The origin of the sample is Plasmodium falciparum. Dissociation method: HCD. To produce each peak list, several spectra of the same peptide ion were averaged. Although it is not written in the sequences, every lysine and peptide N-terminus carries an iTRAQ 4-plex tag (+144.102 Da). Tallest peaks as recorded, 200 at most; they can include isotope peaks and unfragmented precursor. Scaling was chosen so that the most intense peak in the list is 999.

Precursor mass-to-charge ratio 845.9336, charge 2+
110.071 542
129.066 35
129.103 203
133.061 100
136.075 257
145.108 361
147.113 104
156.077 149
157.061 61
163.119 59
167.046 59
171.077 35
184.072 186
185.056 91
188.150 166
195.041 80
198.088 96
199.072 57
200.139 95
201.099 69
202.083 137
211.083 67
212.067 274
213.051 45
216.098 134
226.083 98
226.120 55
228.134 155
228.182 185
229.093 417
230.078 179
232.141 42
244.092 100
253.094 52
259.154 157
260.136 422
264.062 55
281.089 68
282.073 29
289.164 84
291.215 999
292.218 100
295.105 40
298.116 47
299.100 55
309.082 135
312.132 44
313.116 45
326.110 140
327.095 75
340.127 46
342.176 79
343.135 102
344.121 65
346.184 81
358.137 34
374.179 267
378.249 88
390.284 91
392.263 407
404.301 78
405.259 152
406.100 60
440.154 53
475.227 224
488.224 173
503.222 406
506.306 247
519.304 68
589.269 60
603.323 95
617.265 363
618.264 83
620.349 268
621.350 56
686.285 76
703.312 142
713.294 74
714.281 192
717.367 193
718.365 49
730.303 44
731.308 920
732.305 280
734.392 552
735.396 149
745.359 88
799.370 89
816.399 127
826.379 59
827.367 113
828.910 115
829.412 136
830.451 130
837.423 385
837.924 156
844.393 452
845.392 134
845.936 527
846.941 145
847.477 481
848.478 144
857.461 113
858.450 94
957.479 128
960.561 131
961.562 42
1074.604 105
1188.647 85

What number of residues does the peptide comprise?
The peptide has 12 residues.

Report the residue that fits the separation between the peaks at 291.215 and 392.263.
The residue matching the gap of 101.048 is threonine (T), residue mass 101.048.

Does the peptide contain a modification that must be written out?
No reportable modification.

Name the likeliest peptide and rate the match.
DNENNIINNNTK, 0.99

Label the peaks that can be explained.
y1 at 291.215; b5 at 731.308; y5 at 734.392; parent^2 at 845.936; b1 at 260.136; internal NN at 229.093; y2 at 392.263; b3 at 503.222; parent-NH3^2 at 837.423; b4 at 617.265; intact tag at 145.108; b5+i at 732.305; y4 at 620.349; b2 at 374.179; y3 at 506.306; a3 at 475.227; y5-NH3 at 717.367; b5-NH3 at 714.281; parent-NH3^2+i at 837.924; internal NI at 228.134; y5+i at 735.396; a5 at 703.312; internal NT at 216.098; y7 at 960.561; y6-NH3 at 830.451; b7 at 957.479; b6-NH3 at 827.367; y8 at 1074.604; internal NNN at 343.135; internal NE at 244.092; y1+i at 292.218; internal NE-H2O at 226.083; internal NT-H2O at 198.088; internal NI-CO at 200.139; y4-NH3 at 603.323; y9 at 1188.647; b4+i at 618.264; a2 at 346.184; internal NNI at 342.176; b5-H2O at 713.294; internal NN-CO at 201.099; a4 at 589.269; b6-H2O at 826.379; y4+i at 621.350; y5-NH3+i at 718.365; internal NEN-H2O at 340.127; y7+i at 961.562; a1 at 232.141; internal NEN at 358.137

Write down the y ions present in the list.
y1, y2, y3, y4, y5, y7, y8 and y9.